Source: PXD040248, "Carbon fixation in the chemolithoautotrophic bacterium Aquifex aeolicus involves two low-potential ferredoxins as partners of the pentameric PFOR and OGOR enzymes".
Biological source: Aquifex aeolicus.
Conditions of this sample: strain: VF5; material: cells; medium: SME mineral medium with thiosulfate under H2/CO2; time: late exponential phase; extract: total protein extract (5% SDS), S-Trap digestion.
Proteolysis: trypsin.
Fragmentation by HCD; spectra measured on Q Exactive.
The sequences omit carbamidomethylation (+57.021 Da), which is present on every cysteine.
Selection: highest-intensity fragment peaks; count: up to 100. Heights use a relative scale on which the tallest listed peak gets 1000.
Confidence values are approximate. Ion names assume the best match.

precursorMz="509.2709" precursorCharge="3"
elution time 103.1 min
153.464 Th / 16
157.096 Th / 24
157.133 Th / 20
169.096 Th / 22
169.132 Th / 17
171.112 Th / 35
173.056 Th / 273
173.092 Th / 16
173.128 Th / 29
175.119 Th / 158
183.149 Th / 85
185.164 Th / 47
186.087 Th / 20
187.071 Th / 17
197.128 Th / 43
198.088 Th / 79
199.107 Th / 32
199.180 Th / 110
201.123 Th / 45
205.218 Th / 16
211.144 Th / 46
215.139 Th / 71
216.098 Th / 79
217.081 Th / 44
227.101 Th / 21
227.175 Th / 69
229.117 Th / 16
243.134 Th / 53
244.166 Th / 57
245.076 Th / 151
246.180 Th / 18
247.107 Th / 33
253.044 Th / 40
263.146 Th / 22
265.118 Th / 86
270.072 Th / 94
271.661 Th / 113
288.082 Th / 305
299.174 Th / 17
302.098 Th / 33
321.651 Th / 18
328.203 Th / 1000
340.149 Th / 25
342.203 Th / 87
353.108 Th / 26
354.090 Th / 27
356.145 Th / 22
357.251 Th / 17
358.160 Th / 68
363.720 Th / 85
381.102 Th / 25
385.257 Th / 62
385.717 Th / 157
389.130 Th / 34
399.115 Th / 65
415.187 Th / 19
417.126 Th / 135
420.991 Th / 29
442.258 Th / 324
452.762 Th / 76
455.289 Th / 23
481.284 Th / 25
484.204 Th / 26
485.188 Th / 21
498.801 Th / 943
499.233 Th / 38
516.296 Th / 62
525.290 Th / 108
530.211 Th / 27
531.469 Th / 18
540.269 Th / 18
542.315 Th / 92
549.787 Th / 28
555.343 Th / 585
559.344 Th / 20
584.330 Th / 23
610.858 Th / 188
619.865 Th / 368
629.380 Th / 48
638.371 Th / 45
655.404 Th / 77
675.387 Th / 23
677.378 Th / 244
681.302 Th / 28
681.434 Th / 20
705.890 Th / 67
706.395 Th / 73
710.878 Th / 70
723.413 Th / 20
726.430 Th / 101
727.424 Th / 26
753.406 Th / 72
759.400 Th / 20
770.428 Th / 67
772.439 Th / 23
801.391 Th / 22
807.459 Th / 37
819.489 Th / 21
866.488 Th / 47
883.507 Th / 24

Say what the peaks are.
* 328.203 = y5^2
* 498.801 = y8^2
* 555.343 = y9^2
* 619.865 = y10^2
* 442.258 = y7^2
* 288.082 = b3
* 173.056 = b2
* 677.378 = y11^2
* 610.858 = y10-18^2
* 175.119 = y1
* 385.717 = y6^2
* 245.076 = internal DE
* 417.126 = b4
* 271.661 = y4^2
* 199.180 = internal IL-28
* 525.290 = y4-17
* 270.072 = b3-18
* 542.315 = y4
* 342.203 = internal LID
* 183.149 = internal IP-28
* 655.404 = y5
* 706.395 = y12^2 M+1
* 753.406 = y6-17
* 215.139 = internal EI-28
* 227.175 = internal IL
* 358.160 = internal DEI
* 705.890 = y12^2
* 770.428 = y6
* 399.115 = b4-18
* 243.134 = internal EI
* 866.488 = y7-17
* 211.144 = internal IP
* 638.371 = y5-17
* 201.123 = internal ID-28
* 217.081 = internal DE-28
* 389.130 = a4
* 302.098 = internal GDE
* 530.211 = b5
* 340.149 = internal DEI-18
* 883.507 = y7
* 455.289 = internal ILID
* 263.146 = y4-17^2
* 229.117 = internal ID

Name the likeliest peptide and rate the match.
DGDEILIDIPNRR
Posterior probability: 99%

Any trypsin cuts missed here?
1; cleavage was missed after R12.

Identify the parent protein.
Dihydroxy-acid dehydratase (ilvD, O67009), residues 496 to 508.

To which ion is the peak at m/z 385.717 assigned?
At m/z 385.717 the ion is y6^2, which denotes the last 6 residues (DIPNRR), charge 2+.